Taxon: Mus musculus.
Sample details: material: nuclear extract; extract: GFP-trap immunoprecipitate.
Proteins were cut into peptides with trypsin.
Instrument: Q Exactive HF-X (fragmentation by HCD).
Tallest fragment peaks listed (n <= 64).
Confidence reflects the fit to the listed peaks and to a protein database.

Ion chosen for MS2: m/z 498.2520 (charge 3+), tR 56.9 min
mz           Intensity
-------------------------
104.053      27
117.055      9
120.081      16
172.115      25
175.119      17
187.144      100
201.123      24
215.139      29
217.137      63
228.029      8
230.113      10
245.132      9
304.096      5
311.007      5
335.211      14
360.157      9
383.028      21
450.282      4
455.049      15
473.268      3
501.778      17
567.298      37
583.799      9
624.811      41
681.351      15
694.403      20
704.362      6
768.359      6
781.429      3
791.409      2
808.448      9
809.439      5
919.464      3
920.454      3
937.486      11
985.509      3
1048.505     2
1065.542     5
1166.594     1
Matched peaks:
104.053,Imm-M
120.081,Imm-F
175.119,y1+
217.137,a2+
245.132,b2+
304.096,int DMG
335.211,y5++
360.157,b3+
473.268,y7++
501.778,y8++
567.298,y9++
624.811,y10++
681.351,y11++
781.429,y6-NH3+
Proposed peptide: MLDMGFEPQIRR, very high
Modified residues: none | Monoisotopic mass: 1491.7326 Da | Bond coverage: 7 of 11 | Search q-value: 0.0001 | Residues the ladder does not order: F6-E7, P8-R11
Probable co-eluting peptide: TLLTQENPFFRK/3 at m/z 498.61, with b2+ 215.139, y3+ 450.282, y5+ 694.403, y6+ 808.448, y7+ 937.486, y8+ 1065.542, y9+ 1166.594